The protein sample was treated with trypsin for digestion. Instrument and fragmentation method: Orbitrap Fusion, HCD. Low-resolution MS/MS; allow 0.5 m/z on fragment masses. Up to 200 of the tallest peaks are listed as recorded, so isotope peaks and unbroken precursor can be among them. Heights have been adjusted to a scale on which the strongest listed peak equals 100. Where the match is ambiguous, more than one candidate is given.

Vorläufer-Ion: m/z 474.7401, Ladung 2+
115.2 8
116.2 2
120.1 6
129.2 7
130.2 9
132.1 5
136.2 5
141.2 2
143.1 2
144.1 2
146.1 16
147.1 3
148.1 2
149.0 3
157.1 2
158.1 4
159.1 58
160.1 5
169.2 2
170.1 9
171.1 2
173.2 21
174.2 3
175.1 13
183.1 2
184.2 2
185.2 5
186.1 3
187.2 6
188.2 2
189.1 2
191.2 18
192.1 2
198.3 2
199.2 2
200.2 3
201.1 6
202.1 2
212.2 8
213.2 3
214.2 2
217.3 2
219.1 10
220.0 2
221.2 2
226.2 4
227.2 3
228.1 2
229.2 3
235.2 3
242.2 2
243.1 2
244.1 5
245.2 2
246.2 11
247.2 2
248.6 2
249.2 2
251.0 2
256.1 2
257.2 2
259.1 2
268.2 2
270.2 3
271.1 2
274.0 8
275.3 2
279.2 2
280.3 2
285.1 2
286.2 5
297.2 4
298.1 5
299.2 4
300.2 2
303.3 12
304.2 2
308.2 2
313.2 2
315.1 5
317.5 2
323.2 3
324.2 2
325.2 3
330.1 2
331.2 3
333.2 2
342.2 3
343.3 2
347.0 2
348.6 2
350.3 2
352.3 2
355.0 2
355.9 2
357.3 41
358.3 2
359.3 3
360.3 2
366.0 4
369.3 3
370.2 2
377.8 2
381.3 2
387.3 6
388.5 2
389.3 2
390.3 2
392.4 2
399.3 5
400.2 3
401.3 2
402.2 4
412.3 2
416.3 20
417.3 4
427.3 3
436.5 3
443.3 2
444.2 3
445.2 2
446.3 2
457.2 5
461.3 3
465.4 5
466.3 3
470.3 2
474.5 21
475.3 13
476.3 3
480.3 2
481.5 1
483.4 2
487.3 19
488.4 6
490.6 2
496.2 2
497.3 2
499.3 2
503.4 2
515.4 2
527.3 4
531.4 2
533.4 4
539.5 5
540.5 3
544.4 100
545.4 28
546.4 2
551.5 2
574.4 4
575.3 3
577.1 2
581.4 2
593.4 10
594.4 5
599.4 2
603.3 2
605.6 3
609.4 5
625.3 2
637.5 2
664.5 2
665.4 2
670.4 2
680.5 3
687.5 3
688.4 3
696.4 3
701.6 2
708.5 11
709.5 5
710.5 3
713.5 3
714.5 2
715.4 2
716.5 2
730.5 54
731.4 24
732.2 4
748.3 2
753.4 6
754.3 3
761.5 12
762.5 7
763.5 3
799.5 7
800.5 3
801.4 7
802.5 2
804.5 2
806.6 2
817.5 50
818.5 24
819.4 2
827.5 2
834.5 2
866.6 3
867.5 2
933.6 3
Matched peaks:
y1-NH3+	158.1
imm(W)	159.1
y1+	175.1
a2+	191.2
b2-H2O+	201.1
b2+	219.1
y2+	246.2
y3-NH3+	286.2
y3+	303.3
b3-H2O+	387.3
y4-NH3+	399.3
y4+	416.3
y4+ M+1	417.3
b4-H2O+	444.2
y5+	487.3
y5+ M+1	488.4
y6-NH3+	527.3
b5+	533.4
y6+	544.4
y6+ M+1	545.4
y7+	730.5
y7+ M+1	731.4
y8+	817.5
y8+ M+1	818.5
Likeliest peptide: MSWGAIGAR, 99%
Mods: none
Molecular formula: C41H65N13O11S
Precursor mass error: +1.0 ppm
Matched intensity: 44%
Neutral mass: 947.466 Da